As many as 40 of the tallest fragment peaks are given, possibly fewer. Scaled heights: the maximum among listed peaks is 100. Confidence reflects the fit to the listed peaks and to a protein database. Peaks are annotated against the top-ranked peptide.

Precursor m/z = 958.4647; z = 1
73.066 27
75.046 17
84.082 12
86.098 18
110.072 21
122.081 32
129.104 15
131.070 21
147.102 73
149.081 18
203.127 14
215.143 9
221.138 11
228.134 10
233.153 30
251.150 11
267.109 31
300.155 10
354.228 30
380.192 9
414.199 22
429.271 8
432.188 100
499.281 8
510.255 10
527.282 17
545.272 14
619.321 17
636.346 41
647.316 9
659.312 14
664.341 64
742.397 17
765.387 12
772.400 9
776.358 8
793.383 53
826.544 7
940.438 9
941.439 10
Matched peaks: 432.188 y3 | 664.341 b6 | 793.383 b7 | 636.346 a6 | 267.109 internal-HE | 414.199 b4 | 110.072 imm. H | 86.098 imm. L/I | 527.282 b5 | 545.272 y4 | 659.312 y5 | 765.387 a7 | 251.150 internal-LH | 300.155 b3 | 510.255 b5-NH3 | 941.439 precursor-NH3 | 228.134 internal-IN | 380.192 internal-LHE | 772.400 y6 | 647.316 b6-NH3 | 776.358 b7-NH3
Peptide: GEINLHEF (high)
Molecular formula: C43H63N11O14
Theoretical neutral mass: 957.4556 Da
Precursor error: +1.9 ppm
Matched intensity: 57%
Bonds covered: 6 of 7
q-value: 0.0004
Source protein: Endoplasmic reticulum membrane-associated RNA degradation protein (ERMARD, Q5T6L9)
Location: 375-382
Species: Homo sapiens
Measured neutral mass: 957.457 Da

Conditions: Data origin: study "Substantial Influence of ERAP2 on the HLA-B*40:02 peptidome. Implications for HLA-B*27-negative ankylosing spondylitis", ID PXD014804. The specimen is from Homo sapiens. Experimental condition: strain: HMy2.C1R transfected with HLA-B*40:02; material: B lymphoblastoid cells; extract: HLA class I-bound peptides (W6/32 immunoaffinity, acid elution). The workflow contained no protease digestion step. The spectra come from Q Exactive, and fragmentation was by HCD.